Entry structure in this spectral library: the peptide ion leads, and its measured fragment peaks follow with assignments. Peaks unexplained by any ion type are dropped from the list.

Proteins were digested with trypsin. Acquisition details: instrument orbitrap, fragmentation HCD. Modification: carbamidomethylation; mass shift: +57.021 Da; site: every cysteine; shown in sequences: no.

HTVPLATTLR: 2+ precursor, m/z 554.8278
• 971.588 : 23 (y9+)
• 953.571 : 1 (y9-H2O+)
• 870.541 : 28 (y8+)
• 853.506 : 1 (y8-NH3+)
• 771.472 : 74 (y7+)
• 754.446 : 4 (y7-NH3+)
• 561.333 : 4 (y5+)
• 545.822 : 19 (parent-H2O++)
• 490.297 : 2 (y4+)
• 386.240 : 3 (y7++)
• 338.182 : 9 (b3+)
• 320.172 : 8 (b3-H2O+)
• 288.203 : 1 (y2+)
• 282.181 : 3 (internal PLA)
• 271.176 : 1 (y2-NH3+)
• 239.114 : 58 (b2+)
• 221.103 : 10 (b2-H2O+)
• 211.145 : 1 (internal PL)
• 211.119 : 10 (a2+)
• 201.123 : 4 (internal TV)
• 183.149 : 2 (internal PL-CO)
• 175.119 : 14 (y1+)
• 173.128 : 8 (internal TV-CO)
• 158.092 : 3 (y1-NH3+)
• 112.087 : 1 (R-NH3 immonium)
• 110.072 : 100 (H immonium)
Reliability: 99%

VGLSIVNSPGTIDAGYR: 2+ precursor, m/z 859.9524
• 1449.736 : 11 (y14+)
• 1362.696 : 13 (y13+)
• 1249.614 : 77 (y12+)
• 1232.604 : 11 (y12-NH3+)
• 1231.616 : 7 (y12-H2O+)
• 1150.547 : 89 (y11+)
• 1133.533 : 15 (y11-NH3+)
• 1132.541 : 8 (y11-H2O+)
• 1036.508 : 42 (y10+)
• 949.473 : 100 (y9+)
• 852.420 : 9 (y8+)
• 694.356 : 8 (y6+)
• 581.267 : 7 (y5+)
• 569.366 : 8 (b6+)
• 470.299 : 17 (b5+)
• 466.243 : 39 (y4+)
• 452.288 : 15 (b5-H2O+)
• 442.306 : 13 (a5+)
• 371.228 : 6 (internal GLSI)
• 357.214 : 24 (b4+)
• 339.203 : 45 (b4-H2O+)
• 270.182 : 9 (b3+)
• 258.145 : 12 (internal GLS)
• 201.124 : 8 (internal LS)
• 173.129 : 9 (internal LS-CO)
• 136.076 : 19 (Y immonium)
• 129.102 : 9 (a2+)
Reliability: 90%